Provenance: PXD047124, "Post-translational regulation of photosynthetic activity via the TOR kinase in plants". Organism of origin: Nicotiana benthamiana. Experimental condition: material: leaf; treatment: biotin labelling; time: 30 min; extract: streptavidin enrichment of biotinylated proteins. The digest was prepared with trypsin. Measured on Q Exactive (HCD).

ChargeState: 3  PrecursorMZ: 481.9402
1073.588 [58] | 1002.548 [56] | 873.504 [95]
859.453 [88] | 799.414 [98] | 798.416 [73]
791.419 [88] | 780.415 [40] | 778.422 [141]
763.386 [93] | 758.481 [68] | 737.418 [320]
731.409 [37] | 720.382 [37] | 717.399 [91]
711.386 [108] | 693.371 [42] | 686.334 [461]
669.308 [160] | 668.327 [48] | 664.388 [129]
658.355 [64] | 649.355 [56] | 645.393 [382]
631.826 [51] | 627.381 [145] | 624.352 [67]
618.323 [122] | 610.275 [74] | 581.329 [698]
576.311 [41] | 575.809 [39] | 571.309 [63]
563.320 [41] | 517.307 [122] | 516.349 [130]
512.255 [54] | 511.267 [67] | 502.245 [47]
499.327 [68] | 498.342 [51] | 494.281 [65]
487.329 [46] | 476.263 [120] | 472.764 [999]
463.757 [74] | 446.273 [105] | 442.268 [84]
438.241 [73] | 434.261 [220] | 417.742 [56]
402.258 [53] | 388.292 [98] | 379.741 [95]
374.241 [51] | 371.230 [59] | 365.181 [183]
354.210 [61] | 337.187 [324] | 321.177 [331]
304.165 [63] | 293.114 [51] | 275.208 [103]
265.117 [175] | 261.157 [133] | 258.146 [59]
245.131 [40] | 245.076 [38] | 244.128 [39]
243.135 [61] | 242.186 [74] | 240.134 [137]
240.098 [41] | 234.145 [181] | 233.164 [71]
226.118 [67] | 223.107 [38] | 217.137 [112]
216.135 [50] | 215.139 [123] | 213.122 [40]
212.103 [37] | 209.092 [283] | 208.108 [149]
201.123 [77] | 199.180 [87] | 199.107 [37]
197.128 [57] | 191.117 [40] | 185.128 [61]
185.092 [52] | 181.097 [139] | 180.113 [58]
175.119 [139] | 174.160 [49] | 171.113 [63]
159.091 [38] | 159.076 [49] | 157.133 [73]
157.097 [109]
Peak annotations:
y(2)	275.208
y(3)	388.292
y(4)	516.349
y(5)	645.393
y(6)	758.481
y(6) 2+	379.741
y(7)	873.504
y(8)	1002.548
y(9)	1073.588
y(11) 2+	658.355
b(2)	258.146
b(3)	371.230
b(4)	442.268
b(5)	571.309
b(6)	686.334
b(7)	799.414
b(11) 2+	649.355
y(4)-H2O	498.342
y(4)-NH3	499.327
y(5)-H2O	627.381
b(2)-H2O	240.134
b(4)-NH3 2+	213.122
b(6)-H2O	668.327
b(6)-NH3	669.308
prec-NH3 3+	476.263
Assignment: KELAEDIEQLKK (0.99)
Modifications: none; Molecular formula: C63H110N16O22; Calculated mass: 1442.7981 Da; Error: +0.5 ppm; Matched intensity: 25%; Neutral mass: 1442.799 Da; Residues the ladder does not order: none